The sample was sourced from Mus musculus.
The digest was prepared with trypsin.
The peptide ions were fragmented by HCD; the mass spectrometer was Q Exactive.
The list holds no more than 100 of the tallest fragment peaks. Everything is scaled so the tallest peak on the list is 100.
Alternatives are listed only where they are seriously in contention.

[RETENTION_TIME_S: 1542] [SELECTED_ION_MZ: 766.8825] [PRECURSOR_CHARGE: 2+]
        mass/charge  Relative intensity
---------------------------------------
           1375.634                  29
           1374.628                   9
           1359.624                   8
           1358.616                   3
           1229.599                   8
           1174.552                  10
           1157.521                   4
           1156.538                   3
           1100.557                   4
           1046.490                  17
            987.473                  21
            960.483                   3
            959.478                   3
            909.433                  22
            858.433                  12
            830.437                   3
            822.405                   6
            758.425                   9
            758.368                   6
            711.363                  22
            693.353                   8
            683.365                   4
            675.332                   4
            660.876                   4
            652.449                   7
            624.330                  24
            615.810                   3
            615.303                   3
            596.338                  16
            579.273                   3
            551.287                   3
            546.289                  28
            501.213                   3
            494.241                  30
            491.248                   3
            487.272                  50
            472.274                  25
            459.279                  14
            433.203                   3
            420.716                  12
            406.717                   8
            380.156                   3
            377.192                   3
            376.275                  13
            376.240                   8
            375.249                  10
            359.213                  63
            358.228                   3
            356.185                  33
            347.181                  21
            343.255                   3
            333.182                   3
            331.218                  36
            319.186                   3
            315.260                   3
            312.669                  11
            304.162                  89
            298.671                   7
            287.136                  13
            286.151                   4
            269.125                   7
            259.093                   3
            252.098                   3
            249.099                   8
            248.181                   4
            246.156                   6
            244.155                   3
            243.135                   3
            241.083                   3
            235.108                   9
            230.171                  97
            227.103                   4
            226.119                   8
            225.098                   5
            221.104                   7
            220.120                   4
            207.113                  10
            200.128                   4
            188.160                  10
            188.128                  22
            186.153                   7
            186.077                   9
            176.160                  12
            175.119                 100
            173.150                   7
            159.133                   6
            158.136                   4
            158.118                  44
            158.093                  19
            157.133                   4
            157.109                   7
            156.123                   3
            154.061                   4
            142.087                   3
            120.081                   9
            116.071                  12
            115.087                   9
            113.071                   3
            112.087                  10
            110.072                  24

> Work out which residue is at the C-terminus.
Arginine (R)

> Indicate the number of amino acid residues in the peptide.
Peptide length = 10 residues.

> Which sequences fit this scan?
{"[TMT6plex]-EQHSFELEER": 0.99}

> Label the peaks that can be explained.
  175.119 y1
  304.162 y2
  433.203 y3
  546.289 y4
  675.332 y5
  822.405 y6
  909.433 y7
  1046.490 y8
  1174.552 y9
  359.213 b1
  487.272 b2
  624.330 b3
  711.363 b4
  858.433 b5
  987.473 b6
  494.241 b6^2
  1100.557 b7
  1229.599 b8
  615.303 b8^2
  157.109 y1-18
  158.093 y1-17
  286.151 y2-18
  287.136 y2-17
  1156.538 y9-18
  1157.521 y9-17
  693.353 b4-18
  420.716 b5-18^2
  331.218 a1
  459.279 a2
  596.338 a3
  683.365 a4
  830.437 a5
  959.478 a6
  758.368 precursor-17^2
  207.113 SF-28 internal
  225.098 HS internal
  235.108 SF internal
  241.083 EE-18 internal
  243.135 EL internal
  259.093 EE internal
  501.213 HSFE internal
  110.072 imm. H
  112.087 imm. R-17
  120.081 imm. F
  230.171 cleaved tag
  615.810 b8^2+i
  960.483 a6+i

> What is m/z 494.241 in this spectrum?
m/z 494.241: b6^2, the first 6 residues (EQHSFE), charge 2+.

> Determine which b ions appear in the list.
b1, b2, b3, b4, b5, b6, b7 and b8.